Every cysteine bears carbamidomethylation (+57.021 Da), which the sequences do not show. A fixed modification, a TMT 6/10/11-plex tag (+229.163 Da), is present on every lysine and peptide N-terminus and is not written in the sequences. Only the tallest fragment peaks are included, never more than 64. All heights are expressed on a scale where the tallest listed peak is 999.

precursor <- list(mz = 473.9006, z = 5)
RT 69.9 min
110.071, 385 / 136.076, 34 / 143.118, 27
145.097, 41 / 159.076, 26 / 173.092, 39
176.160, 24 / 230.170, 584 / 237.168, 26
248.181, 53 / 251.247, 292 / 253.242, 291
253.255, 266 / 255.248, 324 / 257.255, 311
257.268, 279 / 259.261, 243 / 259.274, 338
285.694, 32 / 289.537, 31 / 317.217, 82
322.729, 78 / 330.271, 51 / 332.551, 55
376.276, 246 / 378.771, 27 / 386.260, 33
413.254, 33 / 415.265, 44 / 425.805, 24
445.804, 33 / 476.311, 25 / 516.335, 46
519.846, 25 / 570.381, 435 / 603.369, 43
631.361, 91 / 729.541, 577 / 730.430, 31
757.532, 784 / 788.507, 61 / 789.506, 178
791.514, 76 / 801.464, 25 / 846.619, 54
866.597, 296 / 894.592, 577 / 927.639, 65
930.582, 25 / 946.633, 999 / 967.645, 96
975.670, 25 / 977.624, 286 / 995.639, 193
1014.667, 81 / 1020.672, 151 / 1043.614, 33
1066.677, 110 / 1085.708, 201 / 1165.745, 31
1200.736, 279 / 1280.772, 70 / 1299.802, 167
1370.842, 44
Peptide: KGIHTAVDASKPPK
How sure: probable
Modifications: only the fixed ones; Precursor mass error: +0.1 ppm; Intensity explained: 56%; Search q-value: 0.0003; Organism: Mytilus galloprovincialis; Stretches of unproven order: K1-G2
Annotation: Imm-H 110.071, int. TA-28 145.097, int. AS 159.076, int. TA 173.092, cleaved tag 230.170, y2^2 237.168, y3^2 285.694, b2^2 322.729, b5^3 332.551, y1 376.276, int. ASK 516.335, y3 570.381, int. DASK 631.361, a3 729.541, b3 757.532, a4 866.597, b4 894.592, y4 927.639, a5 967.645, b5-18 977.624, b5 995.639, y5 1014.667, b6 1066.677, y6 1085.708, b7 1165.745, y7 1200.736, b8 1280.772, y8 1299.802, y9 1370.842

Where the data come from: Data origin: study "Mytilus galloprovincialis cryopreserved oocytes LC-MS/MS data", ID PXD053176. Species sampled: Mytilus galloprovincialis. Recorded for this sample: material: oocytes; multiplexed conditions: seawater control, DMSO 1.5 M, ethylene glycol 1.5 M, each cryoprotectant with flash freezing or monitored slow freezing; fraction: 7. Digestion: trypsin. Measured on LTQ Orbitrap Elite.